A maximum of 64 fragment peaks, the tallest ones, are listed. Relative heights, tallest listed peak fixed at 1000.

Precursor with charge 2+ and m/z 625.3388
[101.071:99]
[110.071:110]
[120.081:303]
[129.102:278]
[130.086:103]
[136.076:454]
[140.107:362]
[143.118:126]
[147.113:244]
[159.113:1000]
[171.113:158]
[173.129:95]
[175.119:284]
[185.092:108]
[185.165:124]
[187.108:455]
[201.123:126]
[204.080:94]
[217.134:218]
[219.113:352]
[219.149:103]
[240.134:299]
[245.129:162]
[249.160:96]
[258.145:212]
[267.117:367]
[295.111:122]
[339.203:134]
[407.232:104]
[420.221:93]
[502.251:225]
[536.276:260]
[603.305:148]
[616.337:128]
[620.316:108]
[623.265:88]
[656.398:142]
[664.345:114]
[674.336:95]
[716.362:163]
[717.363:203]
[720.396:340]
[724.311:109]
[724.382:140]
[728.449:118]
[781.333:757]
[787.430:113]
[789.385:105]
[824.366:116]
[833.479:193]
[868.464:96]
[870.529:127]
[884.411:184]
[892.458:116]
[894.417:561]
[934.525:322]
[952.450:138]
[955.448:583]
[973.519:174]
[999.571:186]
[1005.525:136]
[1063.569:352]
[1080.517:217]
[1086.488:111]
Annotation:
- 129.102: y1-H2O
- 130.086: y1-NH3
- 147.113: y1
- 159.113: a2
- 187.108: b2
- 407.232: y3
- 536.276: y4
- 616.337: prec-H2O(2+)
- 656.398: y5-CH4SO
- 720.396: y5
- 833.479: y6
- 870.529: y7-CH4SO
- 934.525: y7
- 999.571: y8-CH4SO
- 1063.569: y8
Suggested sequence: SVETLK(+56.03)EM(+15.99)IK (very likely, 90%)
Molecular formula: C54H96N12O19S | Monoisotopic mass: 1248.6635 Da | Cleavages seen: 7 of 9 | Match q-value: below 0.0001 | Species: Homo sapiens | Measured neutral mass: 1248.663 Da

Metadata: The study's record names Escherichia coli and Homo sapiens. Proteins were proteolysed with trypsin. Fragmentation by HCD; spectra measured on Orbitrap Eclipse.